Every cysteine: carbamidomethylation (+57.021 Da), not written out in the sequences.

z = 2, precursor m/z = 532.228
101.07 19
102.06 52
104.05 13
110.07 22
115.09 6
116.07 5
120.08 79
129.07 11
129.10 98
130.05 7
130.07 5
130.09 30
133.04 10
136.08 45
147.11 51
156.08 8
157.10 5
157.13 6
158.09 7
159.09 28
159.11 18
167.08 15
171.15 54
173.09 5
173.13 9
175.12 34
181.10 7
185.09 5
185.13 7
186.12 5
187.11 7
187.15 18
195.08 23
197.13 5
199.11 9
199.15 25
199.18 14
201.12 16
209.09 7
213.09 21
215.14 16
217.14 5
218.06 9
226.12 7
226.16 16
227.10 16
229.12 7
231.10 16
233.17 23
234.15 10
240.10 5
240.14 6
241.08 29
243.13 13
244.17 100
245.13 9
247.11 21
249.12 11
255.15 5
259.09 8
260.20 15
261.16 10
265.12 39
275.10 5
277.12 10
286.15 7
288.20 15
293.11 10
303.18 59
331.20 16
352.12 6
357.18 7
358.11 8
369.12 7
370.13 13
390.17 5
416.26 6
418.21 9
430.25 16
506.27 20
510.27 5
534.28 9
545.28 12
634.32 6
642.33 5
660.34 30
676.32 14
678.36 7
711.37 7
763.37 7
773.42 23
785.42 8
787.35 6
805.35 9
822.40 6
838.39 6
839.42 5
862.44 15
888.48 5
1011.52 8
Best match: EEEMDWPK
How sure: 99%
Elemental formula: C46H66N10O17S
Monoisotopic mass: 1062.4328 Da
Intensity explained: 31%
Cleavages seen: 6 of 7
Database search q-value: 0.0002
Neutral mass: 1062.441 Da
Stretches of unproven order: none
Ions assigned: {"102.06": "a1", "104.05": "Imm-M", "129.10": "y1-H2O", "130.09": "y1-NH3", "147.11": "y1", "159.09": "Imm-W", "226.16": "y2-H2O", "231.10": "a2", "241.08": "b2-H2O", "244.17": "y2", "259.09": "b2", "370.13": "b3-H2O", "430.25": "y3", "545.28": "y4", "676.32": "y5", "787.35": "y6-H2O", "805.35": "y6"}
Probable second peptide in the scan: VVVEQMDLK/2 at m/z 530.79, with b2 199.15, y2 260.20, y4 506.27, y5 634.32, y6 763.37, y7 862.44

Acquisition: Biological source: Candida albicans. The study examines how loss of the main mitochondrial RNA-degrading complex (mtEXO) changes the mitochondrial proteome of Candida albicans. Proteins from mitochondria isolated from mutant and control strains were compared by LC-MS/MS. Experimental condition: material: isolated mitochondria; extract: FASP trypsin digest. Proteolysis was carried out with trypsin. Instrument: LTQ Orbitrap Elite, HCD.